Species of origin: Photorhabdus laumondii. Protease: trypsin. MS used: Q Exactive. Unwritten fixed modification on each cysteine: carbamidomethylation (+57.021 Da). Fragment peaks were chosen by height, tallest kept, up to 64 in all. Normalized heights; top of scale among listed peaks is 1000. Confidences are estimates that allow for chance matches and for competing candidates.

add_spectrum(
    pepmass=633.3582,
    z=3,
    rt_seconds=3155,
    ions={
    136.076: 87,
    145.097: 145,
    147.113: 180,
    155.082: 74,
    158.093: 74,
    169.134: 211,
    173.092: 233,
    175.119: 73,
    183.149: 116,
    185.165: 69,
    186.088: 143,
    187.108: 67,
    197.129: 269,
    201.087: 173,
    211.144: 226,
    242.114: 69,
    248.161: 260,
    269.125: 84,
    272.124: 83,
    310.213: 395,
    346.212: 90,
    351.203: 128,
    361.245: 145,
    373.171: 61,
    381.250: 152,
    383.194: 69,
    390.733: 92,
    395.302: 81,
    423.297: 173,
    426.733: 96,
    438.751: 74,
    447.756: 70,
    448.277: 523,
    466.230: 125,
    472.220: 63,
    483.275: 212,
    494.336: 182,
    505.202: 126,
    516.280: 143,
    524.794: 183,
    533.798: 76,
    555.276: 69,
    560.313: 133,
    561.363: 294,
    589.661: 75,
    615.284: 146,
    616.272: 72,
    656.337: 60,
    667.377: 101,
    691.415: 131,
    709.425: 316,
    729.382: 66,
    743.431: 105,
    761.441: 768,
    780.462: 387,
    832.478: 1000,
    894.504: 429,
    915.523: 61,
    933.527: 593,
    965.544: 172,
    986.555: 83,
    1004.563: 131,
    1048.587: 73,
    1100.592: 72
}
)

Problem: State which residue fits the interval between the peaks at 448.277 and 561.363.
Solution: That is a gap of 113.086, so it matches leucine or isoleucine (L/I) (residue mass 113.084).

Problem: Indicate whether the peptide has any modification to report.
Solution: Negative.

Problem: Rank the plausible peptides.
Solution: IPVIAGTGANATAEAISLTK
Confidence: 95%

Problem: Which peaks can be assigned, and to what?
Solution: 832.478 is y8 | 761.441 is y7 | 933.527 is y9 | 448.277 is y4 | 894.504 is b10 | 310.213 is b3 | 780.462 is b9 | 709.425 is b8 | 561.363 is y5 | 197.129 is int(PV) | 248.161 is y2 | 173.092 is int(AT) | 211.144 is b2 | 169.134 is int(PV-CO) | 494.336 is b5 | 147.113 is y1 | 423.297 is b4 | 201.087 is int(AE) | 965.544 is b11 | 381.250 is int(PVIA) | 145.097 is int(AT-CO) | 361.245 is y3 | 186.088 is int(AN) | 691.415 is b8-H2O | 1004.563 is y10 | 183.149 is a2 | 743.431 is y7-H2O | 272.124 is int(AEA) | 986.555 is y10-H2O | 395.302 is a4 | 158.093 is int(AN-CO) | 155.082 is int(AT-H2O) | 1048.587 is b12-H2O | 1100.592 is y11-H2O | 729.382 is y16-H2O 2+ | 915.523 is y9-H2O | 373.171 is int(ATAE)

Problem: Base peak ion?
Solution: The identity of the m/z 832.478 peak is y8: the last 8 residues (AEAISLTK), charge 1+.

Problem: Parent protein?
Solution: 4-hydroxy-tetrahydrodipicolinate synthase (dapA, A0A6L9JHR6), residues 77 to 96.